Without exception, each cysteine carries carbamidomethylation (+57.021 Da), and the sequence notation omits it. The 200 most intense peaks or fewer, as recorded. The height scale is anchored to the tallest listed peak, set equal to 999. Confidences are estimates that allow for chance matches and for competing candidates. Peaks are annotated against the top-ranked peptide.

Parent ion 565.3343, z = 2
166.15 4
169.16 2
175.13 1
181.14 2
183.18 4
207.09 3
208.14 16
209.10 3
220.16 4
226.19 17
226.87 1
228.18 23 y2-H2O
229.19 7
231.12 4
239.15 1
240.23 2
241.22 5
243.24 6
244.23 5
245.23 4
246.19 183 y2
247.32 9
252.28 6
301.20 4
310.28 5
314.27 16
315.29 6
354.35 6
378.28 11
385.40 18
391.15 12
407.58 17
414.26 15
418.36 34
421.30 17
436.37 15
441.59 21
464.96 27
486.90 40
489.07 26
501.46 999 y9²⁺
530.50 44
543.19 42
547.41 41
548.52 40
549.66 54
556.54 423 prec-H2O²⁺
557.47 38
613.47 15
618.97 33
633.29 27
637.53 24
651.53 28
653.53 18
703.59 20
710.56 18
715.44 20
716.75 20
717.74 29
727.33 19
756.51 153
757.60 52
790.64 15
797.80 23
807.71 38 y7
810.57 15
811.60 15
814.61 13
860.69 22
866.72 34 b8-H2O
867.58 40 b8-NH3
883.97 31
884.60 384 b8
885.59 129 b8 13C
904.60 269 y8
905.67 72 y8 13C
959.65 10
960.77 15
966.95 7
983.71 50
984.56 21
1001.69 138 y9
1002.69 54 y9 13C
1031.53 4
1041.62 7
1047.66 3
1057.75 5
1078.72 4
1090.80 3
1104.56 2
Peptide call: KPPIIYGDVK (near certain, 99%)
Elemental formula: C54H88N12O14; Theoretical neutral mass: 1128.6543 Da; Mass error: -0.2 ppm; Intensity explained: 67%; Backbone bonds with an ion: 4 of 9; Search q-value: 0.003; Protein: 5-methyltetrahydropteroyltriglutamate--homocysteine methyltransferase (metE, A6QE38); Protein's organism: Staphylococcus aureus; Order not shown by the fragments: I4-D8, V9-K10

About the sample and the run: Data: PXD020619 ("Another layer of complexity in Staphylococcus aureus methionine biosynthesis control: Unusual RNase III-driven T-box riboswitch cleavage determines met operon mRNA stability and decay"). Organism of origin: Staphylococcus aureus subsp. aureus str. Newman. Sample details: strain: Newman; material: cells; medium: chemically defined medium without methionine; treatment: methionine addition after methionine deprivation; dose: 10 mM methionine. Proteins were proteolysed with trypsin. Expect fragment mass errors of up to 0.5 m/z.